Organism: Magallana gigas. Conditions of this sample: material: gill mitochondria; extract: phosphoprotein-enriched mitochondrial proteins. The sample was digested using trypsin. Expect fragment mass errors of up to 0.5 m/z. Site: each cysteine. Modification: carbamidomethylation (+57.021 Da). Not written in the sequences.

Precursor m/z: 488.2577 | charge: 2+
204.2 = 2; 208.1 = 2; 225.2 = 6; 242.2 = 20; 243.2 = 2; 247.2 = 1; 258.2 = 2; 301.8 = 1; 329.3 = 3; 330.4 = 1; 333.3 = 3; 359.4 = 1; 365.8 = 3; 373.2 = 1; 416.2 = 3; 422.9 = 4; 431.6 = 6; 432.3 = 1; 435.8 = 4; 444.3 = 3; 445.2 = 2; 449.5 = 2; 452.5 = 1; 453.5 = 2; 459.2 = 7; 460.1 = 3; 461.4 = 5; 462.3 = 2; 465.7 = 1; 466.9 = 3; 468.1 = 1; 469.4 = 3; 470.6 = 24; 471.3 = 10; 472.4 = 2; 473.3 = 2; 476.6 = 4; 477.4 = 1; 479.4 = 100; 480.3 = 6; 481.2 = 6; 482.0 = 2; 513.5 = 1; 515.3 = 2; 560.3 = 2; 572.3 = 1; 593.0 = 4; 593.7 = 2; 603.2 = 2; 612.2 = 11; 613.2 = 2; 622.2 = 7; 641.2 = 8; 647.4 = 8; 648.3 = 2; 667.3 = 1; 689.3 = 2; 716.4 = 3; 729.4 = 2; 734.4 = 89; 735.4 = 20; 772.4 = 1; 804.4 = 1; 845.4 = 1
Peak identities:
precursor-H2O²⁺	479.4
y7	734.4
y7+i	735.4
b2	242.2
y6	647.4
b2-NH3	225.2
y4	461.4
y7-H2O	716.4
b4	416.2
b3	329.3
y4-NH3	444.3
y3	333.3
y5	560.3
y6+i	648.3
Match: LQSSVQEGK (very strong, 99%)
Chemical formula: C40H70N12O16
Precursor error: -2.5 ppm
Intensity explained: 62%
Backbone bonds with an ion: 5 of 8
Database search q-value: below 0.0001
Precursor neutral mass: 974.501 Da
Order not shown by the fragments: L1-Q2, E7-K9